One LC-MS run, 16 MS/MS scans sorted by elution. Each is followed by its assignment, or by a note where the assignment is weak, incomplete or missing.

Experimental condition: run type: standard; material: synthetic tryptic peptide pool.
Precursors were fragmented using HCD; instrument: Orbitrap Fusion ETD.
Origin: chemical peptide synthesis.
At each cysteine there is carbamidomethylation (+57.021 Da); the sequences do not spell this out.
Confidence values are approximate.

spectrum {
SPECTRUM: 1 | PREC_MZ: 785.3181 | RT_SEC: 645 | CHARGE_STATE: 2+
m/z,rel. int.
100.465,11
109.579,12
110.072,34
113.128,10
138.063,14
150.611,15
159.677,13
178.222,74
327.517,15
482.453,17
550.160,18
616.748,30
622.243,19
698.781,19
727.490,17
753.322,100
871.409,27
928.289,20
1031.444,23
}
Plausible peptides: unidentified

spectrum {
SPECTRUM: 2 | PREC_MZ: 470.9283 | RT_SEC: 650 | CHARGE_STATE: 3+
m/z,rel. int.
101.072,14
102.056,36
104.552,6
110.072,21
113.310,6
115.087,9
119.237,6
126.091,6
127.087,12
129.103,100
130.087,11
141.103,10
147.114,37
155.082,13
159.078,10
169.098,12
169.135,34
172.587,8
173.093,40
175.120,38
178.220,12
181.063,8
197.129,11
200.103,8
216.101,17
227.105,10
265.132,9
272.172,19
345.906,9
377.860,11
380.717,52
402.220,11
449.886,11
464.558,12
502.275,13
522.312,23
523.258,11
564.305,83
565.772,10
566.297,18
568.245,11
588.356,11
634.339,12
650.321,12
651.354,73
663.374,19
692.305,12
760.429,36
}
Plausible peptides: unknown

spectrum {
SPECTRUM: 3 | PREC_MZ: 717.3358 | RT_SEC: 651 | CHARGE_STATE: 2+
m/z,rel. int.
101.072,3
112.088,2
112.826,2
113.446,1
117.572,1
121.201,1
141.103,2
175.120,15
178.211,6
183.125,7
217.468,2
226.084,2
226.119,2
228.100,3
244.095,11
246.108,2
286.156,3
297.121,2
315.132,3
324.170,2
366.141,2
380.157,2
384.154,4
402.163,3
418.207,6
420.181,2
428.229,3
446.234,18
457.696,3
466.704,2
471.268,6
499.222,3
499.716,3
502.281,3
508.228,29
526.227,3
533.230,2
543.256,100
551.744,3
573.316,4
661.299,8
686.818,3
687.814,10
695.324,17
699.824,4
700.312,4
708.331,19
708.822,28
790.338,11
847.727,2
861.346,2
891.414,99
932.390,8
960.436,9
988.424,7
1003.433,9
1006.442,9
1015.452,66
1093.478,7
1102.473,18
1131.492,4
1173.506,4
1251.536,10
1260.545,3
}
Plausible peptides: unidentified
Some peaks fit a peptide that may have been co-isolated: SSSASPQEQDQDR, 2+, precursor 717.81. Ions: 175.12 = y1+, 418.21 = y3+, 533.23 = y4+, 661.30 = y5+, 790.34 = y6+, 1015.45 = y8+, 1102.47 = y9+, 1173.51 = y10+, 1260.55 = y11+

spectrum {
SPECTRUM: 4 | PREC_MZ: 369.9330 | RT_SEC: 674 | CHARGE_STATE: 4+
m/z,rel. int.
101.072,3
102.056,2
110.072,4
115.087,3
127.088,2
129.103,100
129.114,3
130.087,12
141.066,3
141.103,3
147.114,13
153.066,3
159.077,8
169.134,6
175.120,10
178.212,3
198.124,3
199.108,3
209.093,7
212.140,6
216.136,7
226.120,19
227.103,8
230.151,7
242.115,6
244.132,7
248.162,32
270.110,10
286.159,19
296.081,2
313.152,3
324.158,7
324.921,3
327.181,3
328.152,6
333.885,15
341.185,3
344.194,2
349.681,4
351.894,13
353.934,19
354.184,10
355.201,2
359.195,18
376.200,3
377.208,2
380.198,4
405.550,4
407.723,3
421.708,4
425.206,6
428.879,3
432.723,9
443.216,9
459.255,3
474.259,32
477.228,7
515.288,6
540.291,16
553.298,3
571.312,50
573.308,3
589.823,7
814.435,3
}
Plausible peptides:
1. M[Oxidation]DANSKDKPPETK, almost certain
Chemical formula: C60H101N17O24S
Interpreted peaks: 102.06 = imm(E), 129.10 = y1-H2O+, 130.09 = y1-NH3+, 147.11 = y1+, 230.15 = y2-H2O+, 248.16 = y2+, 270.11 = b3-CH4SO+, 286.16 = y5++, 324.16 = internal-PPE, 328.15 = internal-PET, 341.19 = internal-DKP, 353.93 = prec-CH4SO++++, 354.18 = prec-CH4SO++++ iso1, 359.20 = y3-H2O+, 377.21 = y3+, 405.55 = y11+++, 407.72 = y7++, 425.21 = internal-PPET, 459.26 = internal-SKDK, 474.26 = y4+, 515.29 = y9++, 553.30 = y5-H2O+, 571.31 = y5+, 814.44 = y7+

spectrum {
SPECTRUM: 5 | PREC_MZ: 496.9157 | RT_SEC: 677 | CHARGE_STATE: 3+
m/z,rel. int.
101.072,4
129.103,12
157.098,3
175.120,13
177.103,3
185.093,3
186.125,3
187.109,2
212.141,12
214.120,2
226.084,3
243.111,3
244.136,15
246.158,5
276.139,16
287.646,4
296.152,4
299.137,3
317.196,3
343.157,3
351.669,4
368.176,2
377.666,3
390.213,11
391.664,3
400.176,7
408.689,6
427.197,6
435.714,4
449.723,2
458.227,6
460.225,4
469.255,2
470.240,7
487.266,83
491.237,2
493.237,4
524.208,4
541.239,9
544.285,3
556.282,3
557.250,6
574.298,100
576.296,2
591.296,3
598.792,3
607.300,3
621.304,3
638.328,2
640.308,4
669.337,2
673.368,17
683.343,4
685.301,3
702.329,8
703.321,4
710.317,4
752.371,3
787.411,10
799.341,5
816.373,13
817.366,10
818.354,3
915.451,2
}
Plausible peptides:
1. KM[Oxidation]PSNQNVSPSQR, almost certain
Chemical formula: C59H101N21O22S
Interpreted peaks: 101.07 = imm(Q), 157.10 = internal-PS-CO, 175.12 = y1+, 185.09 = internal-PS, 186.13 = internal-NV-CO, 187.11 = internal-VS, 212.14 = b2-CH4SO+, 214.12 = internal-NV, 243.11 = internal-NQ, 244.14 = y4++, 276.14 = b2+, 299.14 = internal-PSN, 343.16 = b6-NH3++, 351.67 = b6++, 390.21 = y3+, 400.18 = b7-NH3++, 408.69 = b7++, 427.20 = internal-PSNQ, 458.23 = b8++, 460.23 = b4+, 469.26 = y4-H2O+, 470.24 = y4-NH3+, 487.27 = y4+, 491.24 = prec-NH3+++, 541.24 = internal-PSNQN, 556.28 = y5-H2O+, 574.30 = y5+, 598.79 = y11-NH3++, 607.30 = y11++, 638.33 = b6-CH4SO+, 640.31 = internal-PSNQNV, 673.37 = y6+, 685.30 = b6-NH3+, 702.33 = b6+, 703.32 = b6+ iso1, 752.37 = b7-CH4SO+, 787.41 = y7+, 799.34 = b7-NH3+, 816.37 = b7+, 817.37 = b7+ iso1

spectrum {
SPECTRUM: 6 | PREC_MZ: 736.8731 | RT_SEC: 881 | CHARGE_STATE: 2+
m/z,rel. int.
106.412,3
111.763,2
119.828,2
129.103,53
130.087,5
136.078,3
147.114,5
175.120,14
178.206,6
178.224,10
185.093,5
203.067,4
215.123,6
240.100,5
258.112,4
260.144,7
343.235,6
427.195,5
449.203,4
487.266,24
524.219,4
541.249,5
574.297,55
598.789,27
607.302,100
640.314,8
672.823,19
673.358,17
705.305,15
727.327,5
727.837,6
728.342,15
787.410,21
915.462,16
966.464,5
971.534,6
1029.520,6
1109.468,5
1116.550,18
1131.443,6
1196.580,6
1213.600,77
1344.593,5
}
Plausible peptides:
1. KMPSNQNVSPSQR, almost certain
Chemical formula: C59H101N21O21S
Interpreted peaks: 175.12 = y1+, 185.09 = internal-PS, 260.14 = b2+, 427.20 = internal-PSNQ, 487.27 = y4+, 541.25 = b5-NH3+, 574.30 = y5+, 598.79 = y11-NH3++, 607.30 = y11++, 640.31 = internal-PSNQNV, 672.82 = y12++, 787.41 = y7+, 915.46 = y8+, 1029.52 = y9+, 1116.55 = y10+, 1196.58 = y11-NH3+, 1213.60 = y11+

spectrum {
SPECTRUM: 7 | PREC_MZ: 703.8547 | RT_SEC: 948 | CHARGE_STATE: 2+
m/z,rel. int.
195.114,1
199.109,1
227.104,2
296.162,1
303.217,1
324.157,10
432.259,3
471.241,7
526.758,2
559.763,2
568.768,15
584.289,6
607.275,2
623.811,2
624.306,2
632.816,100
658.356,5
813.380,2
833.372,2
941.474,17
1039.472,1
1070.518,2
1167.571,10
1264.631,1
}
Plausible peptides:
1. AAPPEPGEPEERK, almost certain
Chemical formula: C60H95N17O22
Interpreted peaks: 195.11 = internal-PP, 199.11 = internal-PE-CO, 227.10 = internal-PE, 303.22 = y2+, 324.16 = internal-PPE, 432.26 = y3+, 471.24 = y8++, 526.76 = y9-H2O++, 584.29 = y10++, 607.28 = internal-PPEPGE, 623.81 = y11-H2O++, 624.31 = y11-NH3++, 632.82 = y11++, 658.36 = y5+, 941.47 = y8+, 1070.52 = y9+, 1167.57 = y10+, 1264.63 = y11+

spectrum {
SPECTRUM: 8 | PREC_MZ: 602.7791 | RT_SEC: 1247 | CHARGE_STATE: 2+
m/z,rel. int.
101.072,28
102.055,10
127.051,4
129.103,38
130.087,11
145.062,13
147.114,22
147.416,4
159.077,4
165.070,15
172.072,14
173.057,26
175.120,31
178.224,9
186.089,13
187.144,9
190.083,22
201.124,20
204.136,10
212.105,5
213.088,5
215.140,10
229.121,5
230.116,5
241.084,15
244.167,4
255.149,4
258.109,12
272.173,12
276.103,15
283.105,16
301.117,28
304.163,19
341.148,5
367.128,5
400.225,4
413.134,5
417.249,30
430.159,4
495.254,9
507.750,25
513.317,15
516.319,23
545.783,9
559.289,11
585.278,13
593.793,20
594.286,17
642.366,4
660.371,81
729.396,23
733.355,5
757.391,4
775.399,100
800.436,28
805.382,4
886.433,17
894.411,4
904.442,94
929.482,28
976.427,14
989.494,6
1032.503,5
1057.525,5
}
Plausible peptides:
1. DGQEDGSVIER, highly likely
Chemical formula: C47H77N15O22
Interpreted peaks: 101.07 = imm(Q), 102.06 = imm(E), 145.06 = a2+, 173.06 = b2+, 175.12 = y1+, 186.09 = internal-GQ, 230.12 = internal-QE-CO, 258.11 = internal-QE, 283.11 = b3-H2O+, 301.12 = b3+, 304.16 = y2+, 400.23 = y3-NH3+, 413.13 = b4-NH3+, 417.25 = y3+, 430.16 = b4+, 507.75 = y9-H2O++, 516.32 = y4+, 642.37 = y6-H2O+, 660.37 = y6+, 757.39 = y7-H2O+, 775.40 = y7+, 886.43 = y8-H2O+, 904.44 = y8+, 1032.50 = y9+

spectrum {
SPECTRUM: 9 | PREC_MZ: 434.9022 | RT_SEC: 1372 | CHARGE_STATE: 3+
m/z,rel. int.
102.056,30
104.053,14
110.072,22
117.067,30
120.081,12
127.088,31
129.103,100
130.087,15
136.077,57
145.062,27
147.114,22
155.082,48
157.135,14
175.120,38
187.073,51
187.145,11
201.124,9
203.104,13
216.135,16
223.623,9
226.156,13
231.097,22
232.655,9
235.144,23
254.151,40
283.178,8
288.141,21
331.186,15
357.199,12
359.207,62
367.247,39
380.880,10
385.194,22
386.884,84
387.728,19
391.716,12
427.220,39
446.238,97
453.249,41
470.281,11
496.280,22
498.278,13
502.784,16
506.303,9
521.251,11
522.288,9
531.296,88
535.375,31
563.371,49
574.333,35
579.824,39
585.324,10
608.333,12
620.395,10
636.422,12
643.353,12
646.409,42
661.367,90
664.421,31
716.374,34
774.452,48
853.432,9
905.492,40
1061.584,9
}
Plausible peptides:
1. SGPGVMLSKSPSR, almost certain
Chemical formula: C54H95N17O18S
Interpreted peaks: 104.05 = imm(M), 117.07 = a2+, 127.09 = internal-GP-CO, 145.06 = b2+, 155.08 = internal-GP, 175.12 = y1+, 201.12 = internal-LS, 216.14 = internal-SK, 223.62 = y4++, 254.15 = internal-PGV, 288.14 = internal-GVM, 331.19 = y6++, 359.21 = y3+, 385.19 = internal-PGVM, 386.88 = y11+++, 387.73 = y7++, 446.24 = y4+, 453.25 = y8++, 498.28 = internal-PGVML, 502.78 = y9++, 522.29 = y10-H2O++, 531.30 = y10++, 574.33 = y5+, 579.82 = y11++, 608.33 = y12++, 643.35 = y6-H2O+, 661.37 = y6+, 774.45 = y7+, 905.49 = y8+, 1061.58 = y10+

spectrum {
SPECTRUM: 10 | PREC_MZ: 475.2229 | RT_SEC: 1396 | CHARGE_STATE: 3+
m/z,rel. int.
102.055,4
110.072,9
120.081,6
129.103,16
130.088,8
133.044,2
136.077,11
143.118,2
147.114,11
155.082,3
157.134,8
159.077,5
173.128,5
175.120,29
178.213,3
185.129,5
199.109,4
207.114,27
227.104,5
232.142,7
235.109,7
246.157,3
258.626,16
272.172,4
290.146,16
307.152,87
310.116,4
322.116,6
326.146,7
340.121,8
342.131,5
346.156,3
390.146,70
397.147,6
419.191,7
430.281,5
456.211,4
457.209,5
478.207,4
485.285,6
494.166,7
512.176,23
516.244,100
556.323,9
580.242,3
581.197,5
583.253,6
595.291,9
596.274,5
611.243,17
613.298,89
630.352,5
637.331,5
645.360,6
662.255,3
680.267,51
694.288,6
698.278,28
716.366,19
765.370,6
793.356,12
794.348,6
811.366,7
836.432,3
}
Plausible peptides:
1. SDHGDVSLPPEDR, almost certain
Chemical formula: C58H90N18O24
Interpreted peaks: 102.06 = imm(E), 110.07 = imm(H), 175.12 = y1+, 199.11 = internal-PE-CO, 227.10 = internal-PE, 258.63 = y4++, 290.15 = y2+, 307.15 = y5++, 310.12 = internal-DHG, 322.12 = b3-H2O+, 342.13 = internal-PED, 397.15 = b4+, 419.19 = y3+, 494.17 = b5-H2O+, 512.18 = b5+, 516.24 = y4+, 583.25 = a6+, 595.29 = y5-H2O+, 596.27 = y5-NH3+, 611.24 = b6+, 613.30 = y5+, 680.27 = b7-H2O+, 698.28 = b7+, 793.36 = b8-H2O+, 794.35 = b8-H2O+ iso1, 811.37 = b8+

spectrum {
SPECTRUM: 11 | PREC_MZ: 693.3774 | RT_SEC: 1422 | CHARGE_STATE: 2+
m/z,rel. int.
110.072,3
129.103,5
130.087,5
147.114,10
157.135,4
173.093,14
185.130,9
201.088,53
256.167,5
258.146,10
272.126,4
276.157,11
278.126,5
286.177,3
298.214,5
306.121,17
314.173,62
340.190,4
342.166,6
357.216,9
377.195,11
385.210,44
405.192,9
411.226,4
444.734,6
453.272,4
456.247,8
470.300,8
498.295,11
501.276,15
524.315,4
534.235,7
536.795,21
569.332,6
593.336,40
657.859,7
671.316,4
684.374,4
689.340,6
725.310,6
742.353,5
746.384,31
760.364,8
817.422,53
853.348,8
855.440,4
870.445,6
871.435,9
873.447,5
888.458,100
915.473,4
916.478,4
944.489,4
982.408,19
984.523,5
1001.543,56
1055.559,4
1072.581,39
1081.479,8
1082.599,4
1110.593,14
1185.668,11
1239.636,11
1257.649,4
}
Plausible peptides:
1. AELALAAGRQEEK, almost certain
Chemical formula: C58H100N18O21
Interpreted peaks: 129.10 = y1-H2O+, 130.09 = y1-NH3+, 147.11 = y1+, 157.14 = internal-LA-CO, 173.09 = a2+, 185.13 = internal-LA, 201.09 = b2+, 256.17 = internal-ALA, 258.15 = y2-H2O+, 276.16 = y2+, 286.18 = a3+, 298.21 = internal-LAL, 314.17 = b3+, 357.22 = a4+, 385.21 = b4+, 444.73 = y8++, 470.30 = a5+, 498.30 = b5+, 501.28 = y9++, 536.80 = y10++, 569.33 = b6+, 593.34 = y11++, 657.86 = y12++, 684.37 = prec-H2O++, 746.38 = y6+, 817.42 = y7+, 870.45 = y8-H2O+, 871.44 = y8-NH3+, 888.46 = y8+, 984.52 = y9-NH3+, 1001.54 = y9+, 1055.56 = y10-NH3+, 1072.58 = y10+, 1082.60 = a11+, 1110.59 = b11+, 1185.67 = y11+, 1239.64 = b12+

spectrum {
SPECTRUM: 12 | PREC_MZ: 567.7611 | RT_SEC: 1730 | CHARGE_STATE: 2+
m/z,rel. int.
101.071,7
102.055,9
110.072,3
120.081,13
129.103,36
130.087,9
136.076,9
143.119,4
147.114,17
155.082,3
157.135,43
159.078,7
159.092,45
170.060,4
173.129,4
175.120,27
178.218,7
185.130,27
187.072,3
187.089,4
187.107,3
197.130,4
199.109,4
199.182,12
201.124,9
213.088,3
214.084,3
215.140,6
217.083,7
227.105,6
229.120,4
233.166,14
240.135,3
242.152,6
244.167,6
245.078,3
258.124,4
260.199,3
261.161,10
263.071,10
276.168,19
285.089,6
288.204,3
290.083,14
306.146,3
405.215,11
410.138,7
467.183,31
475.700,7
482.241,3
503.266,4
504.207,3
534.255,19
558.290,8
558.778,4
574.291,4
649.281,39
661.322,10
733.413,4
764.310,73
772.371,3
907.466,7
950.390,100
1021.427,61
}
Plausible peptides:
1. IAWDDEETR, almost certain
Chemical formula: C48H71N13O19
Interpreted peaks: 102.06 = imm(E), 157.14 = a2+, 159.09 = imm(W), 175.12 = y1+, 185.13 = b2+, 217.08 = internal-DE-CO, 245.08 = internal-DE, 258.12 = internal-AW, 276.17 = y2+, 405.22 = y3+, 467.18 = y7-NH3++, 475.70 = y7++, 534.26 = y4+, 649.28 = y5+, 764.31 = y6+, 950.39 = y7+, 1021.43 = y8+

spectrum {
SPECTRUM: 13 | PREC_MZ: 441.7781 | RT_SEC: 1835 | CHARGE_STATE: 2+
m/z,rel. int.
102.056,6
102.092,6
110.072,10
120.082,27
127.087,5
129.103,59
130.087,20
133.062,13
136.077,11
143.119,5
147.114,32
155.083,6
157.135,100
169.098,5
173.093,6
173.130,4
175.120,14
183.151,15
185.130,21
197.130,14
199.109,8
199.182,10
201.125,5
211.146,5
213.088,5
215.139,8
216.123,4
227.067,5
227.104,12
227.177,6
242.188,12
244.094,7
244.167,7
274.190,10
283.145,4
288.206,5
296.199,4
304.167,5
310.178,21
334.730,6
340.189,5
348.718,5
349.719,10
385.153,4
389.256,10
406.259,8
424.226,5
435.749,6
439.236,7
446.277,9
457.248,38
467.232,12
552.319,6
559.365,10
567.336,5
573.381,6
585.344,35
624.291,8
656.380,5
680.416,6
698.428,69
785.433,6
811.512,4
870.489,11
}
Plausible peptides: not identified

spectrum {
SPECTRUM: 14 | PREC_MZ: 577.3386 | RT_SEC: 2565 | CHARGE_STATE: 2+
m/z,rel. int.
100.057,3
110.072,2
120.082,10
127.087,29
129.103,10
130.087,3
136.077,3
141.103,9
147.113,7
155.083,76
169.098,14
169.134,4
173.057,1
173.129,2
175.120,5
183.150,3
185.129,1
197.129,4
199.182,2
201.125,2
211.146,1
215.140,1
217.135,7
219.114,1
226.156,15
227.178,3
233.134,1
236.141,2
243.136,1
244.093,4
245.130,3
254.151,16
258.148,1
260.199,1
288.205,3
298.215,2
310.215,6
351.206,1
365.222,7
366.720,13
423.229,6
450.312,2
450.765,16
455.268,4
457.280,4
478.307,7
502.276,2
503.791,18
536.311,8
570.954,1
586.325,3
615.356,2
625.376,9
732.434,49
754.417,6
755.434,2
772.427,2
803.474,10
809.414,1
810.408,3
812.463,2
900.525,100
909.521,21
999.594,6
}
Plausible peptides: unassigned

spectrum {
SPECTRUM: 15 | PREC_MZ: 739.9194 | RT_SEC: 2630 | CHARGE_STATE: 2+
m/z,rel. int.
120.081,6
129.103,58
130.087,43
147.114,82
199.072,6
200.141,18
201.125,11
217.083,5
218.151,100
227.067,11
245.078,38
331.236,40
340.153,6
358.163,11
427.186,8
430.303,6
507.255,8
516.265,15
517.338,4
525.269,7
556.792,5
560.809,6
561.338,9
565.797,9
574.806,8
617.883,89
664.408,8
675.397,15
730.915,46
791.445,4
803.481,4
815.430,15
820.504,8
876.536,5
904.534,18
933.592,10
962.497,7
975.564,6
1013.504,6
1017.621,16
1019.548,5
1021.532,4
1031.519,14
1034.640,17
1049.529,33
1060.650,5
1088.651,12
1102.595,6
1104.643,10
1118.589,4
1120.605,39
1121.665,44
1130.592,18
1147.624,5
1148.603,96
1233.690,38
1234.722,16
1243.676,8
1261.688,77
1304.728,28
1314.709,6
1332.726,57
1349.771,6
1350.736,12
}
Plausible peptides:
1. EDLSTLRFSVLAK, almost certain
Chemical formula: C66H111N17O21
Interpreted peaks: 120.08 = imm(F), 129.10 = y1-H2O+, 130.09 = y1-NH3+, 147.11 = y1+, 200.14 = y2-H2O+, 201.13 = y2-NH3+, 217.08 = a2+, 218.15 = y2+, 227.07 = b2-H2O+, 245.08 = b2+, 331.24 = y3+, 340.15 = b3-H2O+, 358.16 = b3+, 427.19 = b4-H2O+, 430.30 = y4+, 516.27 = b9-H2O++, 517.34 = y5+, 525.27 = b9++, 561.34 = y10++, 565.80 = b10-H2O++, 574.81 = b10++, 617.88 = y11++, 664.41 = y6+, 675.40 = y12++, 730.92 = prec-H2O++, 803.48 = y7-NH3+, 815.43 = b7+, 820.50 = y7+, 933.59 = y8+, 962.50 = b8+, 1017.62 = y9-NH3+, 1021.53 = a9+, 1031.52 = b9-H2O+, 1034.64 = y9+, 1049.53 = b9+, 1104.64 = y10-NH3+, 1120.61 = a10+, 1121.67 = y10+, 1130.59 = b10-H2O+, 1148.60 = b10+, 1233.69 = a11+, 1243.68 = b11-H2O+, 1261.69 = b11+, 1304.73 = a12+, 1314.71 = b12-H2O+, 1332.73 = b12+, 1349.77 = y12+

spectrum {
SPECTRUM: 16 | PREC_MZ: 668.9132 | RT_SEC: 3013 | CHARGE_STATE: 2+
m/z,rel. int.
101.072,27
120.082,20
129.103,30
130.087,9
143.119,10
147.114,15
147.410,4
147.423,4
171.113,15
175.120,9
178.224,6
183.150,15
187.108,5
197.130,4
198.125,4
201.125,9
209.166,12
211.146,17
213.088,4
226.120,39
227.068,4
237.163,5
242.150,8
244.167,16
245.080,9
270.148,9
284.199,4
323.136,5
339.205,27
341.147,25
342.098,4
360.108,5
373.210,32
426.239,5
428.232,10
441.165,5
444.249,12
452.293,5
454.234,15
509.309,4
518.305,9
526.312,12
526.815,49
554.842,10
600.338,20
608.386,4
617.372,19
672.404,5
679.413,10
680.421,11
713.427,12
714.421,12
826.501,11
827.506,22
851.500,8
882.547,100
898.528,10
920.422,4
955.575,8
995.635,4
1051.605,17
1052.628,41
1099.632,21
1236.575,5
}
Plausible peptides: not identified
Some peaks fit a peptide that may have been co-isolated: GLIPQLIGVAPEK, 2+, precursor 667.91. Ions: 147.11 = y1+, 171.11 = b2+, 284.20 = b3+, 373.21 = y3+, 444.25 = y4+, 509.31 = b5+, 600.34 = y6+, 713.43 = y7+, 826.50 = y8+, 1051.61 = y10+